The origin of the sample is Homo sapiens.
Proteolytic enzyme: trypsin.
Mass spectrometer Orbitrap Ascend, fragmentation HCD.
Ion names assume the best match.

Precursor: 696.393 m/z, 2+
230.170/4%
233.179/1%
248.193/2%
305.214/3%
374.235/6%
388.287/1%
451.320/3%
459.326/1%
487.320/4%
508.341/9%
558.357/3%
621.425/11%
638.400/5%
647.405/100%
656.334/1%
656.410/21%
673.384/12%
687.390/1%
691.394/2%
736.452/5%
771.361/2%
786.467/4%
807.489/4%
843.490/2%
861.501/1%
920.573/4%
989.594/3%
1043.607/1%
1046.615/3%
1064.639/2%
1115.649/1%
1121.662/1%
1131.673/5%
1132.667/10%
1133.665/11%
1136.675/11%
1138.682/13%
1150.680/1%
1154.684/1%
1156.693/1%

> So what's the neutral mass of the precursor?
Neutral mass = 2 × (m/z − 1.00728) = 1390.771 Da.

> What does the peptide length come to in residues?
Number of residues: 7.

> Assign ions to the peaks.
305.214: tag ion; 451.320: y1; 487.320: b2-H3PO4; 508.341: y2; 558.357: b3-H3PO4; 621.425: y3; 647.405: precursor-H3PO4++; 656.334: b3; 673.384: b4-H3PO4; 687.390: precursor-H2O++; 736.452: y4; 771.361: b4; 786.467: b5-H3PO4; 807.489: y5; 843.490: b6-H3PO4; 920.573: y6

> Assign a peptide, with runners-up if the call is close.
- (tmtpro)-S(ph)LADIGK(tmtpro), 0.95

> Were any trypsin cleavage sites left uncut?
No, none.

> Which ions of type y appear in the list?
y1, y2, y3, y4, y5 and y6.

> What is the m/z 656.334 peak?
You are looking at b3 at m/z 656.334, which corresponds to the first 3 residues (SLA), charge 1+.

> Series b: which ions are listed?
b3 and b4.